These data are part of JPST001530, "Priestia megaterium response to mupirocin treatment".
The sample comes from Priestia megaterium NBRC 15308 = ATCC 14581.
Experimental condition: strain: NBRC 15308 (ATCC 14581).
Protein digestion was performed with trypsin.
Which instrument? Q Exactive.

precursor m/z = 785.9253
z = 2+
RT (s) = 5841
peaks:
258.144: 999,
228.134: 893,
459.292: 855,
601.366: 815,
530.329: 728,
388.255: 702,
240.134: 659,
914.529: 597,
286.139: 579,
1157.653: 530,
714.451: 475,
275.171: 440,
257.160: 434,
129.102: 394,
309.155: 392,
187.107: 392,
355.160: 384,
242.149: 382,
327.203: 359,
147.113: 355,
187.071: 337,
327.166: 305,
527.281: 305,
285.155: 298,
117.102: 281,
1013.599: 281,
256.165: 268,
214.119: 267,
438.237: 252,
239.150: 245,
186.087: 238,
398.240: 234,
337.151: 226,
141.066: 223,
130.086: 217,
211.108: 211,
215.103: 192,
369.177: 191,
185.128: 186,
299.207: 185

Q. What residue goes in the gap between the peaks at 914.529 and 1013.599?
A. Gap of 99.070 observed, consistent with residue mass 99.068 for valine (V).

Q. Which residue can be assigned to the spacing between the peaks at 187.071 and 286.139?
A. The gap equals 99.068 and corresponds to valine (V), which has a residue mass of 99.068.

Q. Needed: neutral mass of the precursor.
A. 1569.836 Da, where the mass equals 2 times (m/z − 1.00728).

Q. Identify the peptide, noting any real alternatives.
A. ADVQGSVEALAAALQK (very strong, 99%)

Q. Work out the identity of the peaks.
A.
  129.102 y1-H2O+
  130.086 y1-NH3+
  147.113 y1+
  185.128 int(AL)
  186.087 int(QG)
  187.071 b2+
  187.107 int(SV)
  214.119 int(AAA)
  215.103 int(DV)
  228.134 int(VQ)
  242.149 int(LQ)
  256.165 int(ALA)
  257.160 y2-H2O+
  258.144 a3+
  275.171 y2+
  285.155 int(VQG)
  286.139 b3+
  327.203 int(ALAA)
  388.255 y3+
  459.292 y4+
  530.329 y5+
  601.366 y6+
  714.451 y7+
  914.529 y9+
  1013.599 y10+
  1157.653 y12+

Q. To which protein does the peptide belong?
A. Translation initiation factor IF-2 (infB, A0A0B6AWK9), residues 430 to 445.